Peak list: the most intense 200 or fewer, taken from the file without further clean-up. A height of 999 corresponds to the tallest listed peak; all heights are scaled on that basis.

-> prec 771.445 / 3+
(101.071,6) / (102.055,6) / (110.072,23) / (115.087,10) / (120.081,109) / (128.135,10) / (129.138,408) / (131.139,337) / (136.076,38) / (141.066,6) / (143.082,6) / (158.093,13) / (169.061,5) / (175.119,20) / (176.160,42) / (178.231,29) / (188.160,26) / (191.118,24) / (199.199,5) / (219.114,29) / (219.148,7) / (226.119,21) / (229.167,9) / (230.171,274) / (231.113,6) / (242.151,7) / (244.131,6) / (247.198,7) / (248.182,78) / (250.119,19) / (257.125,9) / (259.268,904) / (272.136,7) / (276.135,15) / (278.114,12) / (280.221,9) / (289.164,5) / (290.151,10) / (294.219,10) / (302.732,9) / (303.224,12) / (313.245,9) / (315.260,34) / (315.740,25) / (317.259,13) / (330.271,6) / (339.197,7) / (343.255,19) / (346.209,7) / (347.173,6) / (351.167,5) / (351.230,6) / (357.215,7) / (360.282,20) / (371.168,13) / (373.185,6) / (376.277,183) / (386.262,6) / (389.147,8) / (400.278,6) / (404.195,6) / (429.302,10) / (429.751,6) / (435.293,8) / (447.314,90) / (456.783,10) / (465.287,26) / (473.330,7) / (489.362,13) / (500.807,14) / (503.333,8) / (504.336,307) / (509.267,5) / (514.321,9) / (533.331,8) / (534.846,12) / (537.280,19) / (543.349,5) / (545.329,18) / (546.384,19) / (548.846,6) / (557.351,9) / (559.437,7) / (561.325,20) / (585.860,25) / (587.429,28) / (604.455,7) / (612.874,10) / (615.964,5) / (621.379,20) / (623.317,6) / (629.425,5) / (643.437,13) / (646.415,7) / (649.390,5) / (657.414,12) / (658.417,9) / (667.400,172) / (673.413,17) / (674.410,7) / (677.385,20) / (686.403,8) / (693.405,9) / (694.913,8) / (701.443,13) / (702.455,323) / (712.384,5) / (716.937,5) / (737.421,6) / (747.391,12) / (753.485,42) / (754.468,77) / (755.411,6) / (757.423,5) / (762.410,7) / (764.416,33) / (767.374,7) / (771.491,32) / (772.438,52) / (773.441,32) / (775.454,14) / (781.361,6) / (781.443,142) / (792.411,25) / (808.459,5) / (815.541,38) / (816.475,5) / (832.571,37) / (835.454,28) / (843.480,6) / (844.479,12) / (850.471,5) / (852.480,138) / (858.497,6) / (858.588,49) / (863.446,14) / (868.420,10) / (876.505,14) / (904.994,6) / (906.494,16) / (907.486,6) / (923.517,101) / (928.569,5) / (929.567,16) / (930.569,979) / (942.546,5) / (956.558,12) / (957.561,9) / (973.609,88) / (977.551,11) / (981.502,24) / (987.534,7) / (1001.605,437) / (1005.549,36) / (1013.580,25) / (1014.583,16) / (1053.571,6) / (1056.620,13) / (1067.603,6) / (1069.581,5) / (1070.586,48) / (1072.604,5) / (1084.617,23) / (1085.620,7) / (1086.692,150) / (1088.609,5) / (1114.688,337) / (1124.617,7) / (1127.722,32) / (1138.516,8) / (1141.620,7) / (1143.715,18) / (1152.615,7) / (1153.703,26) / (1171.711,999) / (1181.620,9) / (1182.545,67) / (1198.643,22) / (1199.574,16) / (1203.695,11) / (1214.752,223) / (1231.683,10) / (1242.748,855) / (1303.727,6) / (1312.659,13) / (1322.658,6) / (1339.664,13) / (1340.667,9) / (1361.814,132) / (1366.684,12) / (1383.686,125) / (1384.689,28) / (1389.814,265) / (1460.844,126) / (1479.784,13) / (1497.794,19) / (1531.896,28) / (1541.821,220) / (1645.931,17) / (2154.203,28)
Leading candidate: (+229.16)-K(+229.16)DIDALGAFAANYGAK(+229.16)
ID confidence: near certain
Molecular formula: C97[13C]12H173N22[15N]3O29
Bonds covered: 15 of 15
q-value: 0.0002
From protein: Aspartate--tRNA(Asp/Asn) ligase (aspS, O32038)
Position in protein: 339-354
Precursor neutral mass: 2311.313 Da
Stretches of unproven order: none
Explained peaks: [(376.28, "y1"), (447.31, "y2"), (504.34, "y3"), (667.40, "y4"), (781.44, "y5"), (852.48, "y6"), (923.52, "y7"), (1070.59, "y8"), (1141.62, "y9"), (1198.64, "y10"), (1497.79, "y13"), (587.43, "b1"), (294.22, "b1(2+)"), (702.46, "b2"), (815.54, "b3"), (930.57, "b4"), (1001.61, "b5"), (1114.69, "b6"), (1171.71, "b7"), (1242.75, "b8"), (1389.81, "b9"), (1460.84, "b10"), (1531.90, "b11"), (1645.93, "b12"), (429.30, "y2-H2O"), (649.39, "y4-H2O"), (764.42, "y5-NH3"), (835.45, "y6-NH3"), (906.49, "y7-NH3"), (1181.62, "y10-NH3"), (1479.78, "y13-H2O"), (456.78, "b4-H2O(2+)"), (548.85, "b6-H2O(2+)"), (1153.70, "b7-H2O"), (612.87, "b8-H2O(2+)"), (686.40, "b9-H2O(2+)"), (559.44, "a1"), (973.61, "a5"), (1086.69, "a6"), (1143.72, "a7"), (1214.75, "a8"), (1361.81, "a9"), (115.09, "internal-AA-CO"), (143.08, "internal-AA"), (191.12, "internal-AF-CO"), (219.11, "internal-AF"), (242.15, "internal-ALG"), (250.12, "internal-NY-CO"), (257.13, "internal-AAN"), (276.14, "internal-GAF"), (278.11, "internal-NY"), (290.15, "internal-AFA"), (347.17, "internal-GAFA"), (404.20, "internal-FAAN"), (120.08, "imm F"), (136.08, "imm Y"), (230.17, "whole tag"), (128.14, "reporter"), (129.14, "reporter"), (131.14, "reporter")]

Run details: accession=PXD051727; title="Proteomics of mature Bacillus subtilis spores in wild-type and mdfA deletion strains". The sample comes from Bacillus subtilis PY79. Sample conditions: strain: PY79; material: mature spores; extract: high pH reversed-phase peptide fraction; fraction: 7. Protease used: trypsin. MS instrument: Orbitrap Fusion.